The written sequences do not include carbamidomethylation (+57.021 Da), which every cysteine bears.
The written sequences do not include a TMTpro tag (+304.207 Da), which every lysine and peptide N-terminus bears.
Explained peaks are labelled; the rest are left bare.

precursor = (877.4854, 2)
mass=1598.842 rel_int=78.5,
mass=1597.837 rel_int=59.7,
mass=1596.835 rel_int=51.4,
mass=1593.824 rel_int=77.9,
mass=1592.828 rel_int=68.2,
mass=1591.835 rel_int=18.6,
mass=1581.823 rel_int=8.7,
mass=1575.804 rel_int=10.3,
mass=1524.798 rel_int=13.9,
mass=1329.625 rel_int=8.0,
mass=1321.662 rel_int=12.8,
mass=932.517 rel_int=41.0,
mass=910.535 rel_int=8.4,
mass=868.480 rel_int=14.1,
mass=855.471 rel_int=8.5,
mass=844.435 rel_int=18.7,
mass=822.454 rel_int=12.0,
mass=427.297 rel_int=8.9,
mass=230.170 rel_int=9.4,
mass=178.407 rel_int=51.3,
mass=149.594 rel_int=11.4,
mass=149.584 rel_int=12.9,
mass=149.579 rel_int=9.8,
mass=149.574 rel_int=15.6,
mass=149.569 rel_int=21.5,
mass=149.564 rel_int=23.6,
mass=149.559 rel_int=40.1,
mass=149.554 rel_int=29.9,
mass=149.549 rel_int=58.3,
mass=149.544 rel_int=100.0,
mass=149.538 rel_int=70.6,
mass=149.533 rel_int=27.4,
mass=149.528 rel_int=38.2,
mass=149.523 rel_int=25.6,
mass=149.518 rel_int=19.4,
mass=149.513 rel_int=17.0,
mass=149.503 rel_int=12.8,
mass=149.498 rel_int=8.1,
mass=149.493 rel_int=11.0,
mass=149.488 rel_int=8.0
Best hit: unidentified

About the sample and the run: The sample comes from Homo sapiens. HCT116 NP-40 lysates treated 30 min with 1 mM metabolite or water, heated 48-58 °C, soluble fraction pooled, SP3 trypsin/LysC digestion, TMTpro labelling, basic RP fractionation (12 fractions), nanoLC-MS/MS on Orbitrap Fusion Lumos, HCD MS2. Sample conditions: strain: HCT116; material: cell lysate; extract: soluble fraction after 48-58 °C heat gradient; multiplexed treatments: water control, O-acetyl-ADP-ribose, ADP-ribose, nicotinamide, NAD, AMP (1 mM each). The peptides come from proteins digested with trypsin. The spectra come from Orbitrap Fusion Lumos, and fragmentation was by HCD.